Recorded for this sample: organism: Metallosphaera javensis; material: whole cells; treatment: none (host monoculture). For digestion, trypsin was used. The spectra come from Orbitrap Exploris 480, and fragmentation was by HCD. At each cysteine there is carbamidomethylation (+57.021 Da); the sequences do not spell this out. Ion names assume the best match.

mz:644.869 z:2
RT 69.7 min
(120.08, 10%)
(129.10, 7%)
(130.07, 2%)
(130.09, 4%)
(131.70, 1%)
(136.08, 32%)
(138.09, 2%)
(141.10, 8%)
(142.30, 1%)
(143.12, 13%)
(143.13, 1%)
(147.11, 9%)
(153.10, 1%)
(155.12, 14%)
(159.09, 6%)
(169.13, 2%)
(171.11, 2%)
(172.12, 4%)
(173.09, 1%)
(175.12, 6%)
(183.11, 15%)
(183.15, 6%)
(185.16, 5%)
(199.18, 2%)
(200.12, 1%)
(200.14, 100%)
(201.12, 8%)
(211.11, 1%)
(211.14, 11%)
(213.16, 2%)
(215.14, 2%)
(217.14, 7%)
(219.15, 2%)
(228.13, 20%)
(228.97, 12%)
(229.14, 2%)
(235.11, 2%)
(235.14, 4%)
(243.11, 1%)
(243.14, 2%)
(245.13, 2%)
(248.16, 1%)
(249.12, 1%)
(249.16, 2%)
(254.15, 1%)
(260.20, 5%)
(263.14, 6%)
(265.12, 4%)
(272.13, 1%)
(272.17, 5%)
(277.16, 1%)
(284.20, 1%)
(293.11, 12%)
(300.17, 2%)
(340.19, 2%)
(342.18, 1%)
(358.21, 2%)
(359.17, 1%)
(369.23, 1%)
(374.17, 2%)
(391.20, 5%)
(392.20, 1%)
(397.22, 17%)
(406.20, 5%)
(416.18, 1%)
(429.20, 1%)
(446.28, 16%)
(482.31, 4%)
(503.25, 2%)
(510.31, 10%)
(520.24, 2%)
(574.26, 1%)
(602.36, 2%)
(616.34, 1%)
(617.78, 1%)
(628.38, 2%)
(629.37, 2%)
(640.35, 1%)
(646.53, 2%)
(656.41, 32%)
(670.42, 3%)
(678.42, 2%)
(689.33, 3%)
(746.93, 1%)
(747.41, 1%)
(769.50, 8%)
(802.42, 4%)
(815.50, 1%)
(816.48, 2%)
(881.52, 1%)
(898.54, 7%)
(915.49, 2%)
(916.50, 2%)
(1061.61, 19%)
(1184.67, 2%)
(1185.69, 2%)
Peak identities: y(1) at 147.11; y(2) at 260.20; y(3) at 446.28; y(5) at 656.41; y(6) at 769.50; y(7) at 898.54; y(8) at 1061.61; b(2) at 228.13; b(3) at 391.20; b(4) at 520.24; y(1)-H2O at 129.10; y(1)-NH3 at 130.09; y(7)-NH3 at 881.52; b(2)-NH3 at 211.11; b(3)-NH3 at 374.17; a(2) at 200.14; int(IP-CO) at 183.15; int(IP) at 211.14; int(EI-CO) at 215.14; int(EI) at 243.14; int(IY-CO) at 249.16; int(YE-CO) at 265.12; int(IW-CO) at 272.17; int(IY) at 277.16; int(YE) at 293.11; int(IW) at 300.17; int(EIP) at 340.19; int(PIW) at 397.22; int(IYE) at 406.20; int(YEIP) at 503.25; int(IPIW) at 510.31; imm. Y at 136.08; imm. W at 159.09
Proposed sequence: NIYEIPIWIK [almost certain]
Modified residues: none | Elemental formula: C64H97N13O15 | Monoisotopic mass: 1287.7227 Da | Matched intensity: 64% | Bond coverage: 7 of 9 | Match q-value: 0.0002 | Stretches of unproven order: N1-I2, P6-I7